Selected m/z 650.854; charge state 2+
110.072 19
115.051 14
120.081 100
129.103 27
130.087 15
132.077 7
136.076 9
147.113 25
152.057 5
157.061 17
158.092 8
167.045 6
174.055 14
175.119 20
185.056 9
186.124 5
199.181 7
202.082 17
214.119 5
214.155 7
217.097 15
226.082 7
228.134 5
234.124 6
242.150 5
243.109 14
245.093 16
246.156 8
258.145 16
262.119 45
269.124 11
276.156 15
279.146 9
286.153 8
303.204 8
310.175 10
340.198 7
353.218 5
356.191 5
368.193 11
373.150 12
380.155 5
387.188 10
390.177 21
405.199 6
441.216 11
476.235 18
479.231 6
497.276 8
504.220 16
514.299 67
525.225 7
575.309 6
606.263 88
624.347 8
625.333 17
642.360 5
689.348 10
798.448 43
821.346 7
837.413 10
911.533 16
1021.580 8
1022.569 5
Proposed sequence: FNQLGVQPNGVK (0.99)
Calculated monoisotopic mass: 1299.6935 Da
Intensity explained: 51%
Backbone bonds with an ion: 7 of 11
Residues whose order the peaks leave open: F1-N2, G5-V6, P8-N9, G10-V11
Ion assignments: 120.081 = immonium F, 129.103 = y1-H2O, 130.087 = y1-NH3, 147.113 = y1, 214.155 = internal QL-CO, 228.134 = internal VQ, 234.124 = a2, 242.150 = internal QL, 243.109 = internal NQ, 245.093 = b2-NH3, 262.119 = b2, 269.124 = internal PNG, 303.204 = y3, 356.191 = internal NQL, 368.193 = internal PNGV, 373.150 = b3-NH3, 390.177 = b3, 497.276 = y5-NH3, 514.299 = y5, 625.333 = y6-NH3, 642.360 = y6, 798.448 = y8, 911.533 = y9, 1022.569 = y10-NH3

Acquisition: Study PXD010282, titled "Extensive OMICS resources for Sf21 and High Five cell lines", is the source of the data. Species in the dataset: Spodoptera frugiperda and Trichoplusia ni. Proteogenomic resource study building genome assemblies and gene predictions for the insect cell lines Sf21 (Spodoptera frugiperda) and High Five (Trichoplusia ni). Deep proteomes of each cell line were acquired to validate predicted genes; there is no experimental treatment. Recorded for this sample: strain: Sf21; material: cells; extract: tryptic peptides, high pH reversed-phase prefractionated; method: MaxQuant Andromeda peak list, HCD FTMS. Proteolytic enzyme: trypsin. Processing: isotope clusters collapsed and converted to charge 1; other peaks left as measured.